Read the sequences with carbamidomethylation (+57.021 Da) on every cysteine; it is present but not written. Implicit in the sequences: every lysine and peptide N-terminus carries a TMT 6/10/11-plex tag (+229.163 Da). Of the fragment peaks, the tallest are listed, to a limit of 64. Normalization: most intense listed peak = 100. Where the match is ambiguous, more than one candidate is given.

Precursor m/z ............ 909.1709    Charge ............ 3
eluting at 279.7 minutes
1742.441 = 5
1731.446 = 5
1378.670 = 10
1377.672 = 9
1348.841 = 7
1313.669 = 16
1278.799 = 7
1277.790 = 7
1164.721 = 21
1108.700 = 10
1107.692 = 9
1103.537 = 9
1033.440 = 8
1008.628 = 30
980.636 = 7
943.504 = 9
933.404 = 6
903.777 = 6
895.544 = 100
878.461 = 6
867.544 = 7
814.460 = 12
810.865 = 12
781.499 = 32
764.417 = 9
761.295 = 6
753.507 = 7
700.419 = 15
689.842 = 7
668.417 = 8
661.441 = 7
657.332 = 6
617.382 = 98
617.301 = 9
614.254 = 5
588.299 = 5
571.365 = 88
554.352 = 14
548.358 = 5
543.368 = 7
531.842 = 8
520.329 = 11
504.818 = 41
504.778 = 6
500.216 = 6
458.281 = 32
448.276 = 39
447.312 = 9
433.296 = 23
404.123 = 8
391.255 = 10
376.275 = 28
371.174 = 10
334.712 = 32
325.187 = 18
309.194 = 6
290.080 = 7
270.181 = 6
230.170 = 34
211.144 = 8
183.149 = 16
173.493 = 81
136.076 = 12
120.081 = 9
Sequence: LDLPINLVGLAPLCENM[Oxidation]PSGK
Assignment confidence: high, 99%
Monoisotopic mass: 2724.4960 Da
Share of listed intensity explained: 69%
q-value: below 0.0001
Order not fixed by the main ion series: L1-D2, P12-E15
Annotation: internal-LP-28 (183.15); internal-LP (211.14); tag ion (230.17); internal-LVG (270.18); internal-CE (290.08); y4^2+ (309.19); internal-PIN (325.19); internal-PLC (371.17); y1 (376.28); internal-CEN (404.12); y2 (433.30); b2 (458.28); internal-PLCE (500.22); y3 (520.33); a3 (543.37); b3 (571.37); y4 (617.38); b4 (668.42); y5-64 (700.42); a5 (753.51); internal-PLCENM[Oxidation] (761.30); y5 (764.42); b5 (781.50); y6-64 (814.46); a6 (867.54); y6 (878.46); b6 (895.54); y7-64 (943.50); a7 (980.64); b7 (1008.63); y8-64 (1103.54); b8 (1107.69); b8 M+1 (1108.70); b9 (1164.72); b10 (1277.79); b10 M+1 (1278.80); y10-64 (1313.67); b11 (1348.84); y10 (1377.67); y10 M+1 (1378.67)

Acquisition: Taxonomy: Sus scrofa domesticus. Myocardial proteins were digested with trypsin on 30K filters and labelled with TMT10plex. Peptides were separated on a 50 cm C18 nano-column with a 300 min gradient and analysed on an Orbitrap Fusion by DDA with HCD fragmentation. Conditions of this sample: strain: Large White; material: myocardial tissue. Proteins were subjected to digestion with trypsin. Spectra from Orbitrap Fusion, fragmentation method HCD.